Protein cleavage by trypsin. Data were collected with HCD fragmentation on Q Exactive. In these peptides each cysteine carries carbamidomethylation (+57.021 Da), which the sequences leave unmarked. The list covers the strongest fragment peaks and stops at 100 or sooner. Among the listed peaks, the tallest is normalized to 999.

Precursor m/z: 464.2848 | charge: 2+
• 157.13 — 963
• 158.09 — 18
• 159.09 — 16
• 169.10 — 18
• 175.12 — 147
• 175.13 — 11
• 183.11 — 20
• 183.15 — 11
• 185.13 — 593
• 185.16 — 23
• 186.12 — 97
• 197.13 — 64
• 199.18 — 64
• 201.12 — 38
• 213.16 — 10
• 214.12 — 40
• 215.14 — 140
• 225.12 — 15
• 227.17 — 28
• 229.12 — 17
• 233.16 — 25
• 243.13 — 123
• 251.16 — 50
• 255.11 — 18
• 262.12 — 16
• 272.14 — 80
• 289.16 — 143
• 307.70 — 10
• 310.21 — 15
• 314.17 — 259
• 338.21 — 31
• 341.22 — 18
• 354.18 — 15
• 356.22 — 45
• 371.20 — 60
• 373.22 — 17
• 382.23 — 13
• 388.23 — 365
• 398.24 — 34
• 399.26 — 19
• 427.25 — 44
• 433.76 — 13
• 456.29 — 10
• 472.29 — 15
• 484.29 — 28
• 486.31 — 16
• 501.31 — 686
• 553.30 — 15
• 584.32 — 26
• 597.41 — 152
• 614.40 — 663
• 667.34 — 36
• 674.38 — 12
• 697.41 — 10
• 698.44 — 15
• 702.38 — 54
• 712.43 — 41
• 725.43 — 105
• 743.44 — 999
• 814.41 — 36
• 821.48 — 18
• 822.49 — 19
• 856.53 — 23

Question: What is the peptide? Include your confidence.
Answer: ALEIIVNR
Probability correct: 99%

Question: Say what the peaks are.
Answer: 743.44 = y6; 157.13 = a2; 501.31 = y4; 614.40 = y5; 185.13 = b2; 388.23 = y3; 314.17 = b3; 175.12 = y1; 289.16 = y2; 215.14 = internal-LE-CO; 243.13 = internal-LE; 725.43 = y6-H2O; 186.12 = internal-VN-CO; 272.14 = y2-NH3; 199.18 = internal-II-CO; 371.20 = y3-NH3; 251.16 = y4^2; 356.22 = internal-LEI; 427.25 = b4; 214.12 = internal-VN; 338.21 = internal-LEI-H2O; 227.17 = internal-II; 484.29 = y4-NH3; 856.53 = y7; 185.16 = internal-IV-CO; 399.26 = a4; 158.09 = y1-NH3; 225.12 = internal-LE-H2O; 307.70 = y5^2; 213.16 = internal-IV